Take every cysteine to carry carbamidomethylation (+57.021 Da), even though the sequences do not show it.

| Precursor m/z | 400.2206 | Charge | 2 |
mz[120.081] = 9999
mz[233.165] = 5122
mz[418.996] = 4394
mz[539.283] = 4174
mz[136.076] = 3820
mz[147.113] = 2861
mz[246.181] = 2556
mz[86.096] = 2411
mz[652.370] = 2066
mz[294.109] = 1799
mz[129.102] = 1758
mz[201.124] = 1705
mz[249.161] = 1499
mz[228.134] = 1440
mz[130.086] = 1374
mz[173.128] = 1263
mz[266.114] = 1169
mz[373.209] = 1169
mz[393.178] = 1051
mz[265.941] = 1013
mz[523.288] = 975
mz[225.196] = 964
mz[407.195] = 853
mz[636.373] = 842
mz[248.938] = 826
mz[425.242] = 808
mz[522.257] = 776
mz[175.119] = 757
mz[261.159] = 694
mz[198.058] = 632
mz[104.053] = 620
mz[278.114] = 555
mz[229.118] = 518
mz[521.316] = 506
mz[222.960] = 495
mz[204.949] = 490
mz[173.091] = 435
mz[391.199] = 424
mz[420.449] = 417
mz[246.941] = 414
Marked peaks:
y1 +K	147.113
y3 +GG	261.159
y5 +VY	523.288
y6 +L	636.373
b4	539.283
y1-H2O	129.102
y1-NH3	130.086
y4-NH3	407.195
a2	249.161
internal-YGG	278.114
Imm-L/I	86.096
Imm-Y	136.076
What it could be:
- YLVYGGK | very likely, 95%
Modified residues: none | Formula: C39H58N8O10 | Calculated monoisotopic mass: 798.4276 Da | Error: -1.2 ppm | Cleavages seen: 4 of 6 | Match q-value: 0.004 | Precursor neutral mass: 798.427 Da | Order not fixed by the main ion series: V3-Y4

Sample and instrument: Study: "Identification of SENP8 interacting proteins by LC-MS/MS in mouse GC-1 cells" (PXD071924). The sample analysed here came from Mus musculus. Conditions of this sample: strain: GC-1 spermatogonial cell line; material: cell lysate; genotype: Flag-SENP8 overexpression; extract: anti-Flag immunoprecipitation, in-gel digest. The digestion used trypsin. The instrument was Orbitrap Fusion Lumos. Fragment m/z values are singly charged equivalents where a charge could be assigned, and as recorded otherwise.